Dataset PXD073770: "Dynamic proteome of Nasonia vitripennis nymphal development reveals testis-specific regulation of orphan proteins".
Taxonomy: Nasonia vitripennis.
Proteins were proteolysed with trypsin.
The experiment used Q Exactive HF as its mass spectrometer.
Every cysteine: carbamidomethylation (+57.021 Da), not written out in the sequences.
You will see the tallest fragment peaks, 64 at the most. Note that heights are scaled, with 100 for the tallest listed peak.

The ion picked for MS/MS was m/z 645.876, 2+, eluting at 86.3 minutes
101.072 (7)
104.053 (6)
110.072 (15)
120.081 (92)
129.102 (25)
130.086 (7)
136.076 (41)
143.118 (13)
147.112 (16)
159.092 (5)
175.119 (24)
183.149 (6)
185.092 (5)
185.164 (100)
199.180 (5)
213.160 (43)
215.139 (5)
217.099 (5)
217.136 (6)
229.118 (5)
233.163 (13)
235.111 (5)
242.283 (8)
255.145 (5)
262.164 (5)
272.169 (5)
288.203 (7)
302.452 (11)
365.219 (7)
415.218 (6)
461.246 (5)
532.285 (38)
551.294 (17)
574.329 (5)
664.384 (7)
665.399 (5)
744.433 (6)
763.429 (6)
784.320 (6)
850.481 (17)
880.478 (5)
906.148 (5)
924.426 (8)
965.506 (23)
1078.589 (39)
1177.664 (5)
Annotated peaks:
m/z 147.11: y1
m/z 365.22: y3
m/z 551.29: y4
m/z 664.38: y5
m/z 850.48: y7
m/z 965.51: y8
m/z 1078.59: y9
m/z 1177.66: y10
m/z 213.16: b2
m/z 129.10: y1-H2O
m/z 130.09: y1-NH3
m/z 185.16: a2
m/z 229.12: int(LD)
m/z 415.22: int(VLDS)
m/z 120.08: immonium F
m/z 159.09: immonium W
Best hit: LVLDSVIWAFK - confident
Chemical formula: C64H99N13O15; Share of listed intensity explained: 59%; Cleavages seen: 8 of 10; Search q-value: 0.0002; Species: Nasonia vitripennis